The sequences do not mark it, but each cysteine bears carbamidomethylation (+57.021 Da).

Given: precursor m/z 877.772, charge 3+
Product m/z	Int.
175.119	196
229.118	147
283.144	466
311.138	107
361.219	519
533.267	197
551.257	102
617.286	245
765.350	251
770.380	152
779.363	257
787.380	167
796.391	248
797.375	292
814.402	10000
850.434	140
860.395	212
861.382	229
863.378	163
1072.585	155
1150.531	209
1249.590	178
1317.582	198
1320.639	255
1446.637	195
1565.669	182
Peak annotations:
1072.585 → y_10
311.138 → b_2
1317.582 → b_12
1446.637 → b_13
283.144 → a_2
Likeliest peptide: YFSAVSHHTTGEELSNDLALNVVK, low, 60%

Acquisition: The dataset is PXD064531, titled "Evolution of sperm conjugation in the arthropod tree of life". Protein digestion was performed with trypsin. Spectra were acquired on Orbitrap Fusion Lumos.